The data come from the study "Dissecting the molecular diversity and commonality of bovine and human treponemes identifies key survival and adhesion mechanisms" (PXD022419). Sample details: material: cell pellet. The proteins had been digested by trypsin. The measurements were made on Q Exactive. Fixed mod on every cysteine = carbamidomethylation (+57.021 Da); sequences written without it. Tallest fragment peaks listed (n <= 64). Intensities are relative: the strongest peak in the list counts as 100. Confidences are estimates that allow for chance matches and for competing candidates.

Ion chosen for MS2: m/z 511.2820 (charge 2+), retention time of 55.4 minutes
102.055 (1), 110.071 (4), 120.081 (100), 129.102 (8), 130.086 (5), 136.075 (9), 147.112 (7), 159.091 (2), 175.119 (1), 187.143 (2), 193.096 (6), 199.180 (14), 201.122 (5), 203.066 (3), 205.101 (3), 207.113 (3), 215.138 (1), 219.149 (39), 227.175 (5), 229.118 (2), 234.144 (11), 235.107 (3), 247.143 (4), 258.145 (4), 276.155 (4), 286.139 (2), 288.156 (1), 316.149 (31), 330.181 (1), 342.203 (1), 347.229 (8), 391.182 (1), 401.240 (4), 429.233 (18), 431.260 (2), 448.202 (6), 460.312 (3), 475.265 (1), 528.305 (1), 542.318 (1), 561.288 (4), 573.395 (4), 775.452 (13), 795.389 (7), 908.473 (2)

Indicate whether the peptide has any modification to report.
No, nothing to report.

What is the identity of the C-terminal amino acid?
Lysine [K].

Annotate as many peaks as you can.
147.112 y1 +K | 276.155 y2 +E | 391.182 y3 +D | 448.202 y4 +G | 561.288 y5 +L | 795.389 y7 +SF | 908.473 y8 +L | 227.175 b2 +IL | 129.102 y1-H2O | 130.086 y1-NH3 | 258.145 y2-H2O | 199.180 a2 | 201.122 LS internal | 207.113 SF-CO internal | 235.107 SF internal | 286.139 LGD internal | 102.055 imm E | 120.081 imm F

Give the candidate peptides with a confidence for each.
  ILSFLGDEK (firm)
Probable co-eluting peptide: FVSDLLISK (2+), giving 234.144 y2 | 247.143 b2 | 347.229 y3 | 460.312 y4 | 573.395 y5 | 775.452 y7